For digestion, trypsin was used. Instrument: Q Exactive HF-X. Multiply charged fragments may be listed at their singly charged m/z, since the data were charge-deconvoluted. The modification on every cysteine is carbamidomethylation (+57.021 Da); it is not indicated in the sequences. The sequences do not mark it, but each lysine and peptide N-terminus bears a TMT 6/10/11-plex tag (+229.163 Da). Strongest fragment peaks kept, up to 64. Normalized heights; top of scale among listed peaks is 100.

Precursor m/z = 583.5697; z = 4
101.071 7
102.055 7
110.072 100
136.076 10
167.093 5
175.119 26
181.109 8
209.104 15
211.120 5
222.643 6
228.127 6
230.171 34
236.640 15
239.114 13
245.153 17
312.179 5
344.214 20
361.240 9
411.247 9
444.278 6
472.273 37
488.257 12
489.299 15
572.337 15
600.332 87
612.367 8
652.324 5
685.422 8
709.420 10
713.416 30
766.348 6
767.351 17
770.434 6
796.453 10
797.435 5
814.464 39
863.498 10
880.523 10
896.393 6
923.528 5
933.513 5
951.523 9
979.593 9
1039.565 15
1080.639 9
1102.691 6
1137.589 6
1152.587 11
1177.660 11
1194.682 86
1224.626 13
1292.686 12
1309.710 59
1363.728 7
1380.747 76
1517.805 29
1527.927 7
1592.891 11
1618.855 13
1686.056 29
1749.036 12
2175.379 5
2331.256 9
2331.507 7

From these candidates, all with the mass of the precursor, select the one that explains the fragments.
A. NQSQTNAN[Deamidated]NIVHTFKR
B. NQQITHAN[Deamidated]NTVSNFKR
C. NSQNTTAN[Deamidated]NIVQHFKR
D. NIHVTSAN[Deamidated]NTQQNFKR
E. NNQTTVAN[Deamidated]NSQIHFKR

It is B, NQQITHAN[Deamidated]NTVSNFKR.

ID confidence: 99%
Labelled peaks: y1 at 175.12; y5 at 880.52; y6 at 979.59; y7 at 1080.64; y8 at 1194.68; y9 at 1309.71; y10 at 1380.75; y11 at 1517.81; y12 at 1618.86; b1 at 344.21; b2 at 472.27; b3 at 600.33; b4 at 713.42; b5 at 814.46; b6 at 951.52; b8 at 1137.59; y5-NH3 at 863.50; y8-NH3 at 1177.66; y9-NH3 at 1292.69; y10-NH3 at 1363.73; b5-H2O at 796.45; b5-NH3 at 797.44; b6-H2O at 933.51; a2 at 444.28; a3 at 572.34; a4 at 685.42; a6 at 923.53; precursor at 2331.26; int(HA-CO) at 181.11; int(HA) at 209.10; int(TH-CO) at 211.12; int(TH) at 239.11; Q immonium at 101.07; H immonium at 110.07; whole tag at 230.17